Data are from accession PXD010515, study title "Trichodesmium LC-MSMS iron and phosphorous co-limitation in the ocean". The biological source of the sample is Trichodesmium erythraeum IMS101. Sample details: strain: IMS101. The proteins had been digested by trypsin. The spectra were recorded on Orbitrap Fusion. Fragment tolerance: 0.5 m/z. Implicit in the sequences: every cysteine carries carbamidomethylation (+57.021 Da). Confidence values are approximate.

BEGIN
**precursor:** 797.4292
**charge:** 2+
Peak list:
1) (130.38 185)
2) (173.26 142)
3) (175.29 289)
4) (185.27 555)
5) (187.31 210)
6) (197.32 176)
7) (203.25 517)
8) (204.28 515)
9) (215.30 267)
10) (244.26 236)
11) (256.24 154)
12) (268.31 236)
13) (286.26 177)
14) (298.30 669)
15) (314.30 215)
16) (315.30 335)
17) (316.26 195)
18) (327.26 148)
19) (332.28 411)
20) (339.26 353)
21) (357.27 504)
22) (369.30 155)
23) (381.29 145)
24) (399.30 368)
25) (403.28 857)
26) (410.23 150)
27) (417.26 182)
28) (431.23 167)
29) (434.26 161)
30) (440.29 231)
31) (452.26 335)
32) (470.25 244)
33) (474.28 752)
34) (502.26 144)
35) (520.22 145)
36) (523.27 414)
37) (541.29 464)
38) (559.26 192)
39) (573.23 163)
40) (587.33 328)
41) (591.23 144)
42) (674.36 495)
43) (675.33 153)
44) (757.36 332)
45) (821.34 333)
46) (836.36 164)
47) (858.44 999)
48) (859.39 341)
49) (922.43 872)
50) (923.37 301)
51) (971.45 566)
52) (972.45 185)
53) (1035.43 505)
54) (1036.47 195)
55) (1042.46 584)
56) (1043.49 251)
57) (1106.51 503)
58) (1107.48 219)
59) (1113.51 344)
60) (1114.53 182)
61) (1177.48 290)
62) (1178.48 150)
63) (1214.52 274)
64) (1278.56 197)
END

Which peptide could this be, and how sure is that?
TTLTAAITM(ox)SLAAQGK 99%

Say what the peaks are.
332.28	y3
403.28	y4
474.28	y5
587.33	y6
674.36	y7
821.34	y8
922.43	y9
1035.43	y10
1106.51	y11
1177.48	y12
1278.56	y13
203.25	b2
417.26	b4
559.26	b6
314.30	y3-H2O
298.30	b3-H2O
399.30	b4-H2O
470.25	b5-H2O
541.29	b6-H2O
175.29	a2
675.33	y7+i
923.37	y9+i
1036.47	y10+i
1107.48	y11+i
1178.48	y12+i

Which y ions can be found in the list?
y3, y4, y5, y6, y7, y8, y9, y10, y11, y12 and y13.

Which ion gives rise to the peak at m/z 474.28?
It is y5 at m/z 474.28: the last 5 residues (AAQGK), charge 1+.

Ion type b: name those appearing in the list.
b2, b4 and b6.

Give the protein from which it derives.
Elongation factor Tu (tuf, Q118Z2), residues 26 to 41.